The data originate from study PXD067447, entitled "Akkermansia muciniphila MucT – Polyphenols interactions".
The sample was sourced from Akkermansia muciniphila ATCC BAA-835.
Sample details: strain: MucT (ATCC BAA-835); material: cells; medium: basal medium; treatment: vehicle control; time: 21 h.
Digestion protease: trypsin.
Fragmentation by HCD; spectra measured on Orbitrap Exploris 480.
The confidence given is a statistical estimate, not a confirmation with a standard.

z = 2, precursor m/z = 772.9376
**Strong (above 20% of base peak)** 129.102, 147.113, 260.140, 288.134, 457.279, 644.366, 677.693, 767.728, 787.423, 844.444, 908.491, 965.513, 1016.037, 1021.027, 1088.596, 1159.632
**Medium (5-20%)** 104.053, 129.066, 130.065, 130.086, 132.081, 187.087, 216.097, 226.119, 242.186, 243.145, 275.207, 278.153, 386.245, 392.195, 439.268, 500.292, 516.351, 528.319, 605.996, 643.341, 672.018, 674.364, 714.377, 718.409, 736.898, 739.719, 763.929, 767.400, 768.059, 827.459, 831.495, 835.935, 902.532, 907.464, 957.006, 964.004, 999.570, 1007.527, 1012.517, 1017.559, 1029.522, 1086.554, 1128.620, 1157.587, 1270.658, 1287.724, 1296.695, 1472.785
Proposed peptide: SGLKAADALSDQLKK
How sure: confident, 99%
Mods: none
Elemental formula: C66H117N19O23
Bond coverage: 11 of 14
Taxon: Akkermansia muciniphila
Neutral mass: 1543.861 Da
Marked peaks:
mz,ion
129.102,y1-H2O
130.086,y1-NH3
147.113,y1
275.207,y2
386.245,b4
439.268,b5-H2O
457.279,b5
516.351,y4
528.319,b6
643.341,b7
644.366,y12^2+
714.377,b8
718.409,y6
763.929,precursor-H2O^2+
827.459,b9
831.495,y7
902.532,y8
1017.559,y9
1029.522,b11
1088.596,y10
1157.587,b12
1159.632,y11
1270.658,b13
1287.724,y12